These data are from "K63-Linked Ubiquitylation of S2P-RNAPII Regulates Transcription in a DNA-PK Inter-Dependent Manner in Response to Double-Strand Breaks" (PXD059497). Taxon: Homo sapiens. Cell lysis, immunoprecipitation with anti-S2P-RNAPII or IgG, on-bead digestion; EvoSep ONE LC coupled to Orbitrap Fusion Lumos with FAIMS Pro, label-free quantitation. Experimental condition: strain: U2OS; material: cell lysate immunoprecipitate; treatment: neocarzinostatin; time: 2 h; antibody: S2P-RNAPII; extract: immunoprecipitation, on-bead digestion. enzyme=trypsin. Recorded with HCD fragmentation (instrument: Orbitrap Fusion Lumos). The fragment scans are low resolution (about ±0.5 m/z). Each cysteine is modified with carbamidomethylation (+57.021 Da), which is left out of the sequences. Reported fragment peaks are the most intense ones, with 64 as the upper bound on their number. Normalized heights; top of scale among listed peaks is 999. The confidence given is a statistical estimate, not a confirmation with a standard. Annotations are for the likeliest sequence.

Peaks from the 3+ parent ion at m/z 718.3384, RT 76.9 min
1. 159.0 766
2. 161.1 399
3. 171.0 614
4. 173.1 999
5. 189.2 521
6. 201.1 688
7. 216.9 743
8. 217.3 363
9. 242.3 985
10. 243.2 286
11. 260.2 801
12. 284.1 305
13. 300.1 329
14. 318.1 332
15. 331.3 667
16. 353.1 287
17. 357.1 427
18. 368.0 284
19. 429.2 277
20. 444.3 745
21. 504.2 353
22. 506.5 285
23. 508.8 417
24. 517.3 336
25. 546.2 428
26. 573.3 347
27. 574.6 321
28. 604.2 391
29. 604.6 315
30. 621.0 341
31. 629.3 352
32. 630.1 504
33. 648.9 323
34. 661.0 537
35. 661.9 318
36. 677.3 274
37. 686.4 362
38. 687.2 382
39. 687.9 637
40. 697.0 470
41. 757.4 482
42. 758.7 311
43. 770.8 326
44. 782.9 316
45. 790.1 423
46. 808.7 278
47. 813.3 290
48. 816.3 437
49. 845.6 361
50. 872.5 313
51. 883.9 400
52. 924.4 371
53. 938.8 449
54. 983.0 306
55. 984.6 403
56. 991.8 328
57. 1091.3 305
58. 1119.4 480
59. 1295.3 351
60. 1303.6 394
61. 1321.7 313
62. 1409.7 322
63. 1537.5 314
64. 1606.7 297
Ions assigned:
* 331.3 = y3 +ALK
* 444.3 = y4 +L
* 573.3 = y5 +E
* 686.4 = y6 +L
* 757.4 = y7 +A
* 872.5 = y8 +D
* 661.0 = y17^3
* 173.1 = b2 +AT
* 260.2 = y2 or b3
* 159.0 = imm W
Best candidate: ATSESDGRCWMDALELALK
Conf.: 90%
Modified residues: only the fixed ones; Elemental formula: C90H145N25O32S2; Calculated mass: 2151.9929 Da; Mass error: +0.2 ppm; Share of listed intensity explained: 22%; Bond coverage: 7 of 18; Protein: Oxysterol-binding protein-related protein 8 (OSBPL8, Q9BZF1); Residues: 247-265; Observed mass: 2151.993 Da